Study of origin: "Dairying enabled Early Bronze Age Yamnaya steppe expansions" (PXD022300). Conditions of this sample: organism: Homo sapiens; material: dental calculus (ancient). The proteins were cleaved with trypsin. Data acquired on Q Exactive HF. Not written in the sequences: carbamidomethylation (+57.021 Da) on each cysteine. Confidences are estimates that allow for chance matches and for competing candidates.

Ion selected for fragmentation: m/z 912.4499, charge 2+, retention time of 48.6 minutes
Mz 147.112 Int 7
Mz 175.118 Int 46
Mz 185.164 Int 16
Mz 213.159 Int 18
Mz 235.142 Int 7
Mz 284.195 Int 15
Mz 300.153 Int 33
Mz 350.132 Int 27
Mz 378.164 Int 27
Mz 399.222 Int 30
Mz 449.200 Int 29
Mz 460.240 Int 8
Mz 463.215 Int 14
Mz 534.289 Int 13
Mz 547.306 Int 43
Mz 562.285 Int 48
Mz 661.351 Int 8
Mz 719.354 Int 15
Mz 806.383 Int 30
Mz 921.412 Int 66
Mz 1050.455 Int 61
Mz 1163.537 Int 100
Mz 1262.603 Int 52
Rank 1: VYDALVLEDSGDSLAEK, probability 0.99
Elemental formula: C79H126N18O31; Mass error: +0.9 ppm; Intensity explained: 92%; Backbone bonds with an ion: 10 of 16; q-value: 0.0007
Assignments: {"y1": 147.11, "y5": 547.31, "y7": 719.35, "y8": 806.38, "y9": 921.41, "y10": 1050.46, "y11": 1163.54, "y12": 1262.60, "b3": 378.16, "b4": 449.20, "b5": 562.29, "b6": 661.35, "a2": 235.14, "a5": 534.29, "LV-CO internal": 185.16, "LV internal": 213.16, "ALV internal": 284.20, "DAL internal": 300.15, "YDA internal": 350.13, "DALV internal": 399.22, "YDAL internal": 463.22}